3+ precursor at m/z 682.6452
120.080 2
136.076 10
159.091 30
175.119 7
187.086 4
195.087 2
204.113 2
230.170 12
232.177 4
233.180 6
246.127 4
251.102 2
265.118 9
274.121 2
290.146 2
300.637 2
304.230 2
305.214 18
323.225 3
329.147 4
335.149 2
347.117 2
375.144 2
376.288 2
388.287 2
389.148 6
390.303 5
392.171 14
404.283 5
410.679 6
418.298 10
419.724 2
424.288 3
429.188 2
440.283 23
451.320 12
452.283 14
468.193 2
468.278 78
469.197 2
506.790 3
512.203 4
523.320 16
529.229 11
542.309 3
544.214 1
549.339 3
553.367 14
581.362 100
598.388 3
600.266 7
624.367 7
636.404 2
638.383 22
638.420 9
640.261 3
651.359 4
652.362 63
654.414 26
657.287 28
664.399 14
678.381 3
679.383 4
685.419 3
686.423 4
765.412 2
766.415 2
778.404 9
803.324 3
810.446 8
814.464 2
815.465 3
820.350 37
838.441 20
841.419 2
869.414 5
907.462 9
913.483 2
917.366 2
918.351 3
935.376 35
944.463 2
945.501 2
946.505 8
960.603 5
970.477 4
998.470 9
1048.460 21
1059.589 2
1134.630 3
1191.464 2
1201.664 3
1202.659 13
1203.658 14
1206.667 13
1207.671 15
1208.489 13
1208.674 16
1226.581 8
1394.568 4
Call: (tmtpro)-FAEWC(cam)LDYGAHGC(cam)R
Estimated confidence: 99%
Mods: a TMTpro tag on the N-terminus, carbamidomethylation on C5 and carbamidomethylation on C13; Chemical formula: C84[13C]7H129N23[15N]2O25S2; Mass error: -3.5 ppm; Share of listed intensity explained: 46%; Taxon: Homo sapiens; Measured neutral mass: 2044.914 Da
Peak annotations: 120.08 is Imm-F, 136.08 is Imm-Y, 159.09 is Imm-W, 175.12 is y1, 195.09 is int HG, 246.13 is int C(cam)L-CO, 265.12 is y4++, 274.12 is int C(cam)L, 300.64 is y5++, 305.21 is intact tag, 329.15 is y6++, 335.15 is y2, 347.12 is int WC(cam), 375.14 is y3-NH3, 389.15 is int C(cam)LD, 392.17 is y3, 410.68 is y7++, 424.29 is a1, 429.19 is int YGAH, 452.28 is b1, 468.19 is y8++, 512.20 is y4-NH3, 523.32 is b2, 529.23 is y4, 600.27 is y5, 624.37 is a3, 640.26 is y6-NH3, 652.36 is b3, 657.29 is y6, 803.32 is y7-NH3, 810.45 is a4, 820.35 is y7, 838.44 is b4, 917.37 is y8-H2O, 918.35 is y8-NH3, 935.38 is y8, 970.48 is a5, 998.47 is b5, 1048.46 is y9, 1191.46 is y10-NH3, 1208.49 is y10, 1226.58 is b7, 1394.57 is y11

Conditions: The sample was sourced from Homo sapiens. The sample: strain: SK-N-BE(2)C; material: cells; medium: DMEM with 10% fetal bovine serum; mixed conditions: Regorafenib vs DMSO vehicle, DHODH shRNA knockdown vs LacZ control; fraction: fraction 7. Protein cleavage by trypsin. Mass spectrometer Orbitrap Fusion Lumos, fragmentation HCD.